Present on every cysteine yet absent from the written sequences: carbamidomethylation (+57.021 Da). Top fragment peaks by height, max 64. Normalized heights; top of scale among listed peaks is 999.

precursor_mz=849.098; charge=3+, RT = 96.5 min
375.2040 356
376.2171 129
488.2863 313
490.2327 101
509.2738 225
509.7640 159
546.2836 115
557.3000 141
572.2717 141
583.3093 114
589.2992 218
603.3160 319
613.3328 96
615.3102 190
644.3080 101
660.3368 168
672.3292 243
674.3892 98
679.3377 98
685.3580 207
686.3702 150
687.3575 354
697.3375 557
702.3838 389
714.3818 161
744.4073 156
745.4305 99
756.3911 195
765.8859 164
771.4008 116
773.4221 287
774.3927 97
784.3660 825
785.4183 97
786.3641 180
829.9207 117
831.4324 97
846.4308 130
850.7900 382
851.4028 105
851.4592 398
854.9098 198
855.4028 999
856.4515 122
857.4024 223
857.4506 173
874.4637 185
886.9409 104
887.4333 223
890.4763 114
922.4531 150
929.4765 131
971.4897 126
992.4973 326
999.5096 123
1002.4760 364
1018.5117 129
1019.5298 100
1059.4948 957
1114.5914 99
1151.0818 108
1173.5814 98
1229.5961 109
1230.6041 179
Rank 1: LNFIDVATGSLGQGLGFASGMAYAGK
P(correct): 99%
Mods: none; Elemental formula: C114H177N29O35S; Calculated mass: 2544.2683 Da; Matched intensity: 56%; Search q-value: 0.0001; Precursor neutral mass: 2544.272 Da; Stretches of unproven order: L1-F3, G9-S10, L11-G12, G14-L15, G20-M21, A22-K26
Annotated peaks:
- b3, 375.2040
- b4, 488.2863
- internal NFID, 490.2327
- y5, 509.2738
- b5, 603.3160
- y13++, 615.3102
- a6, 674.3892
- y14++, 679.3377
- b6-NH3, 685.3580
- y7, 697.3375
- b6, 702.3838
- a7, 745.4305
- b7-NH3, 756.3911
- b7, 773.4221
- y8, 784.3660
- y9, 855.4028
- b8-H2O, 856.4515
- b8-NH3, 857.4506
- b8, 874.4637
- y19++, 886.9409
- y20++, 922.4531
- y10, 1002.4760
- b10, 1018.5117
- y11, 1059.4948
- b11-NH3, 1114.5914
- y24-NH3++, 1151.0818
- y13, 1229.5961

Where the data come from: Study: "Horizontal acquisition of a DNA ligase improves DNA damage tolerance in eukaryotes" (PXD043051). The sample comes from Adineta vaga. Experimental condition: material: whole animal soluble protein extract. The sample was digested using trypsin. Data were collected on timsTOF Pro.